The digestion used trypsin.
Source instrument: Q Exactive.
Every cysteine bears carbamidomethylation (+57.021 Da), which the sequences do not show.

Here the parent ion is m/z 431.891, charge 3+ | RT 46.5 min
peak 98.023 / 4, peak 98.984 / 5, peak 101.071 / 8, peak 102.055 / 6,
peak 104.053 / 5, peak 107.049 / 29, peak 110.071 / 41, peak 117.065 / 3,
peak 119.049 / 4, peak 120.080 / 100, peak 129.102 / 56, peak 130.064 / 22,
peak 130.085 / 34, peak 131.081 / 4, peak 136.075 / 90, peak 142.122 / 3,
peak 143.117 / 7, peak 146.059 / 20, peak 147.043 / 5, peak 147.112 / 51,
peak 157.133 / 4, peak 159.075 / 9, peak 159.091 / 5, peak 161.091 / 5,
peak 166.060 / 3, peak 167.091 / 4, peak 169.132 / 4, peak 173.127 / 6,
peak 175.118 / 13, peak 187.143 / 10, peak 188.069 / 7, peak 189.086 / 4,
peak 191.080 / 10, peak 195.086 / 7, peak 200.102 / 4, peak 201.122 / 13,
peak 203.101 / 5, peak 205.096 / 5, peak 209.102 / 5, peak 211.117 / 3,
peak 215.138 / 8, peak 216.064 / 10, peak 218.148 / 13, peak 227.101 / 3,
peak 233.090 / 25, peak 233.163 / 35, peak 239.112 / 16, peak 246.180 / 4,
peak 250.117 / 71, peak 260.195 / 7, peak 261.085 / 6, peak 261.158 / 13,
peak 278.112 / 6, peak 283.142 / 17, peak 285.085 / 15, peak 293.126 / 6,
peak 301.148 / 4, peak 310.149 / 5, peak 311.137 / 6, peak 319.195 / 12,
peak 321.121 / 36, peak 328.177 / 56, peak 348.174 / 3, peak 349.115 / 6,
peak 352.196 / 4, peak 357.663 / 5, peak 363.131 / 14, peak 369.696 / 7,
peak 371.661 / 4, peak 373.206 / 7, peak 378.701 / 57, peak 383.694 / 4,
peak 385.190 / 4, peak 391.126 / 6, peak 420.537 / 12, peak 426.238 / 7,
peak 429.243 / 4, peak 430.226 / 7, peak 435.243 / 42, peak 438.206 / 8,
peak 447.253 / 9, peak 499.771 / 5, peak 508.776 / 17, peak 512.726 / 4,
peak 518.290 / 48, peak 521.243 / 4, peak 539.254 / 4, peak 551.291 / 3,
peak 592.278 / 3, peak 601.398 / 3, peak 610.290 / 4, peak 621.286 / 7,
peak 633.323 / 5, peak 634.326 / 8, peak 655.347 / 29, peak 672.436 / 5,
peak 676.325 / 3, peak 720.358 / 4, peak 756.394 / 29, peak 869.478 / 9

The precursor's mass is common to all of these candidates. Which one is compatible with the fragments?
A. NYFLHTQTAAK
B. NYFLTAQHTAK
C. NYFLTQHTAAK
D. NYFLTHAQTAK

D fits best. Totals of matched b and y ions: 9 for A, 11 for B, 10 for C and 13 for D.

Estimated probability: 99%
Fragment ions: {"147.112": "y1", "218.148": "y2", "319.195": "y3", "447.253": "y4", "518.290": "y5", "655.347": "y6", "328.177": "y6++", "756.394": "y7", "378.701": "y7++", "869.478": "y8", "435.243": "y8++", "508.776": "y9++", "278.112": "b2", "129.102": "y1-H2O", "130.085": "y1-NH3", "201.122": "y2-NH3", "429.243": "y4-H2O", "430.226": "y4-NH3", "369.696": "y7-H2O++", "426.238": "y8-H2O++", "499.771": "y9-H2O++", "261.085": "b2-NH3", "250.117": "a2", "187.143": "internal LT-CO", "200.102": "internal AQ", "209.102": "internal HA", "211.117": "internal TH-CO", "215.138": "internal LT", "233.163": "internal FL-CO", "239.112": "internal TH", "261.158": "internal FL", "283.142": "internal YF-CO", "301.148": "internal AQT", "310.149": "internal THA", "311.137": "internal YF", "352.196": "internal LTH", "438.206": "internal THAQ", "101.071": "imm Q", "110.071": "imm H", "120.080": "imm F", "136.075": "imm Y"}